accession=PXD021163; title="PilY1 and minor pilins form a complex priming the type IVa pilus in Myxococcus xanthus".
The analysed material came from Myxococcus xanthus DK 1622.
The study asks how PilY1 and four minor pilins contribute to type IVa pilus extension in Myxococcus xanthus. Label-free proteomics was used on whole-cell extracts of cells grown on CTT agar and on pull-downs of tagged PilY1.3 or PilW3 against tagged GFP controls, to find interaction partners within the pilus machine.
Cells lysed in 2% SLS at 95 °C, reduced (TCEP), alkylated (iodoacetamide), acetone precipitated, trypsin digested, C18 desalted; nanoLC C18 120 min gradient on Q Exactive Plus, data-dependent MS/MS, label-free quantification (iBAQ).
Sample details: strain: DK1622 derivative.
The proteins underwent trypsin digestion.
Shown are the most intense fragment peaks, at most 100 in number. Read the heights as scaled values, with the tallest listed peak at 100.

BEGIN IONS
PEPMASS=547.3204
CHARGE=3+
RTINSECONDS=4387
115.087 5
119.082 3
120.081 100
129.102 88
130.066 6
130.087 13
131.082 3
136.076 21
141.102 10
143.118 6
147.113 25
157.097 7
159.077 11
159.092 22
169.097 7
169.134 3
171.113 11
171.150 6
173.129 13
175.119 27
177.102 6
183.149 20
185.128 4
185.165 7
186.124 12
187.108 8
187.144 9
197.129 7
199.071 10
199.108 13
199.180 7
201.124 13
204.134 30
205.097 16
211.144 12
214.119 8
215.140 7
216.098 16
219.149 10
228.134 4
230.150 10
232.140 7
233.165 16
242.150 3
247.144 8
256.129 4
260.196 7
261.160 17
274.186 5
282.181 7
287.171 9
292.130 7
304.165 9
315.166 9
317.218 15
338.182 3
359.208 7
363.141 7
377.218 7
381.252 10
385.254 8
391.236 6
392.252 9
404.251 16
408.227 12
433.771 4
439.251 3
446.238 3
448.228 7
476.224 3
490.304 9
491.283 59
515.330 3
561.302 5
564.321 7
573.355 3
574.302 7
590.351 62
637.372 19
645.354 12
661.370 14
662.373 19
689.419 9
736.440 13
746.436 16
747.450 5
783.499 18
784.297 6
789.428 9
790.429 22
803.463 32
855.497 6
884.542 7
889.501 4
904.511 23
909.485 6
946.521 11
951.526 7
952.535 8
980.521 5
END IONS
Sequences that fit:
  TKFIFVTGGVVSSLGK (99%)
Molecular formula: C77H126N18O21
Monoisotopic mass: 1638.9345 Da
Error: +3.0 ppm
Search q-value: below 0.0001
Species: Myxococcus xanthus
Residues the ladder does not order: T1-K2
Peak assignments:
immonium F	120.081
y1-H2O	129.102
y1-NH3	130.087
internal TG-CO	131.082
internal LG-CO	143.118
y1	147.113
internal GV	157.097
internal TG	159.077
internal LG	171.113
internal VT-CO	173.129
y2-H2O	186.124
y2-NH3	187.108
internal VT	201.124
y2	204.134
internal GGV	214.119
internal TGG	216.098
internal FV-CO	219.149
b2	230.150
internal FI-CO	233.165
internal FV	247.144
internal FI	261.160
internal VTGG	315.166
y3	317.218
b3-H2O	359.208
b3	377.218
y4	404.251
internal FIF	408.227
b4	490.304
y5	491.283
y6	590.351
b5	637.372
b13^2	662.373
y7	689.419
b6	736.440
y8	746.436
y9	803.463
y10	904.511
b9	951.526
b9 M+1	952.535